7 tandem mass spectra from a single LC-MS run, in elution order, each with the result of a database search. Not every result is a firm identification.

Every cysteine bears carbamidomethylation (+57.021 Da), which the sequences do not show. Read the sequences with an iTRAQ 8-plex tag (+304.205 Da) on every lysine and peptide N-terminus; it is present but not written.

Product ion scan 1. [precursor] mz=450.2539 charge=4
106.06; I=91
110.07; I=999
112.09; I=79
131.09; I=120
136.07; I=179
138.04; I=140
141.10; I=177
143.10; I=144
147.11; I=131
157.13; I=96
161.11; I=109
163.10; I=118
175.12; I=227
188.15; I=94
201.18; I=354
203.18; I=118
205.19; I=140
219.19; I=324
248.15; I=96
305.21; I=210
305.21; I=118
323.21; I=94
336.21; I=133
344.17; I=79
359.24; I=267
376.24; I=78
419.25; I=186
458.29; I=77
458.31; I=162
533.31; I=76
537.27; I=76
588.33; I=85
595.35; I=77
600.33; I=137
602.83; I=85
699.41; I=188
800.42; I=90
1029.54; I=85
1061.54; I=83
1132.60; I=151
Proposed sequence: NYPREPAAHVAIR [90%]
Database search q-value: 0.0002
Neutral mass: 1796.986 Da
Peak identities:
ion	m/z
y1	175.12
y3	359.24
b7	1132.60
y11-NH3(2+)	600.33
imm. H	110.07
imm. R-NH3	112.09
imm. Y	136.07
whole tag	305.21

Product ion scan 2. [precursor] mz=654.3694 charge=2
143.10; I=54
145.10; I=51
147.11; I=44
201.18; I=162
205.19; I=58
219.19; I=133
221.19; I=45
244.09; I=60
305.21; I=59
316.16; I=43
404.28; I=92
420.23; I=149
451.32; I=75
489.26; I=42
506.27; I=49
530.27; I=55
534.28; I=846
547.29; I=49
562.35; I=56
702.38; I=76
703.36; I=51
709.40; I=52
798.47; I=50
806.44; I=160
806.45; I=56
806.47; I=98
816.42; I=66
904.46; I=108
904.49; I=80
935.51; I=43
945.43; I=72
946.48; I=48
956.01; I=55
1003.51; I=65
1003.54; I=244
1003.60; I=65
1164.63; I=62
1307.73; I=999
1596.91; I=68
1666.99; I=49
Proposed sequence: VQTQPGFAR [90%]
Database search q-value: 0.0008
Neutral mass: 1306.724 Da
Peak identities:
ion	m/z
y5	547.29
y8	904.46
b1	404.28
y5-NH3	530.27
p	1307.73
whole tag	305.21

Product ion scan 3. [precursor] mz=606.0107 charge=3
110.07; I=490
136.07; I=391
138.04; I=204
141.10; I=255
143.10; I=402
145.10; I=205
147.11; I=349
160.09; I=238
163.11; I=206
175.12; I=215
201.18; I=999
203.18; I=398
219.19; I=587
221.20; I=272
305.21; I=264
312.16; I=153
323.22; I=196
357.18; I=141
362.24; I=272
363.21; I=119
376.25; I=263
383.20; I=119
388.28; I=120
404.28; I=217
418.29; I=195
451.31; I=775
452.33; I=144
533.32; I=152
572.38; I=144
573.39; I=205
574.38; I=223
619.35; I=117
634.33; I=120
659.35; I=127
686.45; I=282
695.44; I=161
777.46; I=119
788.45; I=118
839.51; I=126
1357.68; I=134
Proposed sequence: AM[+15.9949]VELEGAPFK [50%]; else anything else [50%]
Neutral mass: 1815.010 Da
Peak identities:
ion	m/z
y1	451.31
y3	695.44
y7(2+)	533.32
b1	376.25
whole tag	305.21

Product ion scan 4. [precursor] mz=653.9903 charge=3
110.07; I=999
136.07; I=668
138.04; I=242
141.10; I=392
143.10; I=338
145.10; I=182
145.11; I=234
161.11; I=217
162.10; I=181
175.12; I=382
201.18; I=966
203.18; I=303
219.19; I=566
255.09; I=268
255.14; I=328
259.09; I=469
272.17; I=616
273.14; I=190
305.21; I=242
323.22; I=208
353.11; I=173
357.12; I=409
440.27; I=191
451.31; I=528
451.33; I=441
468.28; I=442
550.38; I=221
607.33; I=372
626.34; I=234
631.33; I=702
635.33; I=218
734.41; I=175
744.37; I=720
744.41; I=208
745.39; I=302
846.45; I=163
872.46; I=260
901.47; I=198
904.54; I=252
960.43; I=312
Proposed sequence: SSFFQVSEPSNAAER [90%]
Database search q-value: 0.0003
Protein match: Mediator-associated protein (Ahy_B09g095520, A0A444XEG3)
Neutral mass: 1958.949 Da
Peak identities:
ion	m/z
y1	175.12
y7	744.37
y9	960.43
b3	626.34
b5	901.47
whole tag	305.21

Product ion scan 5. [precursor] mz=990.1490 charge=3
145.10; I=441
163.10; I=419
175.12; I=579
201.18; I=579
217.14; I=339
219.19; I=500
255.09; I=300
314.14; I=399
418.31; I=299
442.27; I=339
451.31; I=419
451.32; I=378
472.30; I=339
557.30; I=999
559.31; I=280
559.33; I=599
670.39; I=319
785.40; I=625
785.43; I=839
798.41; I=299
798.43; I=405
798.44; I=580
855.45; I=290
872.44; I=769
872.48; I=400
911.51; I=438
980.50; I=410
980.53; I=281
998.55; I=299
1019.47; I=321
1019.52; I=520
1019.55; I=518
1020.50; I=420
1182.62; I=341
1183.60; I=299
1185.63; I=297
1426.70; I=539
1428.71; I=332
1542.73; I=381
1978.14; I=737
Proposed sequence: HDIQLSADEDGGPFYFSPESPLSR [99%]
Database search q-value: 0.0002
Protein match: SLH domain-containing protein (Ahy_A05g021956, A0A445CZ39)
Neutral mass: 2967.425 Da
Peak identities:
ion	m/z
y1	175.12
y4	472.30
y5	559.33
y7	785.43
y8	872.44
y9	1019.52
y12	1426.70
b1	442.27
b2	557.30
b3	670.39
b4	798.44
b5	911.51
b6	998.55
b10	1428.71
b12	1542.73
b6-H2O	980.53
SPE internal	314.14

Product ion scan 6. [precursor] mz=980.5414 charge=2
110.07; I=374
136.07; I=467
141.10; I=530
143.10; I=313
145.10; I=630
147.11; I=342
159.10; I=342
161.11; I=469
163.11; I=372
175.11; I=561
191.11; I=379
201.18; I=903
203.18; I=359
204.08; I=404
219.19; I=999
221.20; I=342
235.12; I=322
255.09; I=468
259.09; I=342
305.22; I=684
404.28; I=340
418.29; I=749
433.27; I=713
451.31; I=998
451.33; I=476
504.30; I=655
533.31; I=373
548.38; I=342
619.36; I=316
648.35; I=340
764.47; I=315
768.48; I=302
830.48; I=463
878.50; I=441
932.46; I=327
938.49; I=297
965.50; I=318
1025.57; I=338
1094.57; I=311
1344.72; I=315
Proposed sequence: QALFNFAYSYK [99%]
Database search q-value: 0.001
Neutral mass: 1959.068 Da
Peak identities:
ion	m/z
y1	451.33
b1	433.27
b2	504.30
b4	764.47
b5	878.50
b6	1025.57
imm. Y	136.07

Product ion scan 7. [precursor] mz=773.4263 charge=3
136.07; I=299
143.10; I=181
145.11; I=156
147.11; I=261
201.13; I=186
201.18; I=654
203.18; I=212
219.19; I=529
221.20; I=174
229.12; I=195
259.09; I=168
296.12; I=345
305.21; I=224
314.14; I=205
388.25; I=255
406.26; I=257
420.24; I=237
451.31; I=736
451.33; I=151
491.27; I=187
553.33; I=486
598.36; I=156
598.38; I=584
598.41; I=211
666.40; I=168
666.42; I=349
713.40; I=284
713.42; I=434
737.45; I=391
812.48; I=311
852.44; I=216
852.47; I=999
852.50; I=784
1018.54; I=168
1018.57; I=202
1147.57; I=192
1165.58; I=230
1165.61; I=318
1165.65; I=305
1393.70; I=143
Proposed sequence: TFLADPSEVEIVDFK [99%]
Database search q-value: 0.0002
Protein match: Protein kinase domain-containing protein (Ahy_A06g030454, A0A445CW92)
Neutral mass: 2317.257 Da
Peak identities:
ion	m/z
y1	451.31
y2	598.38
y3	713.42
y4	812.48
b1	406.26
b2	553.33
b3	666.42
b4	737.45
b5	852.47
b8	1165.61
b10	1393.70
b7-H2O	1018.54
EV internal	229.12
whole tag	305.21

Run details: Species sampled: Arachis hypogaea. Sample details: run type: fraction series; material: shell; extract: high-pH reversed-phase peptide fraction; itraq channels: mixed treatment conditions. Enzyme: trypsin. These spectra were measured on TripleTOF 5600.